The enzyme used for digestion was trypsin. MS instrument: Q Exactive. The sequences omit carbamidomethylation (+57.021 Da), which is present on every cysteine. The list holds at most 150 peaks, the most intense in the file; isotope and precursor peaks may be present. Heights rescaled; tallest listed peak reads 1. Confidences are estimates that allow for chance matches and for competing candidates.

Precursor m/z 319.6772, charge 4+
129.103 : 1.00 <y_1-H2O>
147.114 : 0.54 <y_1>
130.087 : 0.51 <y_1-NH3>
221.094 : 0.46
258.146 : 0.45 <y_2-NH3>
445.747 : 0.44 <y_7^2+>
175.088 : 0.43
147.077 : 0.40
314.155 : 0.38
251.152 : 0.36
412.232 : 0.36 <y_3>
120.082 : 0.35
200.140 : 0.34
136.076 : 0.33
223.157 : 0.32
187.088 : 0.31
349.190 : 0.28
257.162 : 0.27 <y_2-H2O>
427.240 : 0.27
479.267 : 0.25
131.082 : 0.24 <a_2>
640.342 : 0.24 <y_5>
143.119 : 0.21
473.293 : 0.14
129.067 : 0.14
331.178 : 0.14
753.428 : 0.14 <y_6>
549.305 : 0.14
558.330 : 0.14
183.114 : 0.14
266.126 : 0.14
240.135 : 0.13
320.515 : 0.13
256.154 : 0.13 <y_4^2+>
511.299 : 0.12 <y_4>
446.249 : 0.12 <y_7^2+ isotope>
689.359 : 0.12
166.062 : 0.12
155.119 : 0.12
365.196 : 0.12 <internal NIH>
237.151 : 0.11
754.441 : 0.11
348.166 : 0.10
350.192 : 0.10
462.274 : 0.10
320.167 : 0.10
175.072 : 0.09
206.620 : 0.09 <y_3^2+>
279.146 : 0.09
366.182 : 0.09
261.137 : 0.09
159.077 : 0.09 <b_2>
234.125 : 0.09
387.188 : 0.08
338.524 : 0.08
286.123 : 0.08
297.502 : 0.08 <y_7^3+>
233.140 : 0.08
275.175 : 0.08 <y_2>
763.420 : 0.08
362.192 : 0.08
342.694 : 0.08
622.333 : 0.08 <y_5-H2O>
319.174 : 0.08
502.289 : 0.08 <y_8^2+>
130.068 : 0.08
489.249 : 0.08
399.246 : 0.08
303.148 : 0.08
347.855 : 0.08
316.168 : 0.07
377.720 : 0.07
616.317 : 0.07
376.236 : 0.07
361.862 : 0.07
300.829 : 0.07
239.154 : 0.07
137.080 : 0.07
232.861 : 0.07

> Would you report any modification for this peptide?
No.

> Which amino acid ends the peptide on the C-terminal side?
Lysine [K].

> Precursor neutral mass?
The m/z less the proton mass (1.00728), all multiplied by 4, is 1274.680 Da.

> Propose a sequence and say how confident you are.
GTNIHLEVHQK
Estimated confidence: 99%
Other possibilities: nothing close